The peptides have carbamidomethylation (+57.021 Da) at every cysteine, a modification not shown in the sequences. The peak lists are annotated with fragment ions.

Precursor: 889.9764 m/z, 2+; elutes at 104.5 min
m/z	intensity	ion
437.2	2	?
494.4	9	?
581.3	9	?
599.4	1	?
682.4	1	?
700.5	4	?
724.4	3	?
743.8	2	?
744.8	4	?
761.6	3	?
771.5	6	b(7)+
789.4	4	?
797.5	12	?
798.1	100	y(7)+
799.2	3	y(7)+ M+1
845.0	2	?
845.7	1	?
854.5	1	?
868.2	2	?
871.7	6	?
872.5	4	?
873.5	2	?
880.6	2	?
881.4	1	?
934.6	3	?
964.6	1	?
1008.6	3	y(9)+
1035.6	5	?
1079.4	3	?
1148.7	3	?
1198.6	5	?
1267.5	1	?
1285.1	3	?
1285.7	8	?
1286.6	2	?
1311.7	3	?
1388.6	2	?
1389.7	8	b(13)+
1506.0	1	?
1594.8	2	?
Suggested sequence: SSAYSKFPILTPPNTR, 25%; else SSQLTFNKEAINWLK, 10%

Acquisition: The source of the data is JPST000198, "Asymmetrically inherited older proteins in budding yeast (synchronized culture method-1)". The sample derives from Saccharomyces cerevisiae. Recorded for this sample: material: mother cells; treatment: alpha-factor synchronization; time: one cell cycle after G1 release; fraction: fraction 10. Cleavage enzyme: trypsin. Measured on LTQ Orbitrap. MS2 resolution: low (0.5 m/z tolerance).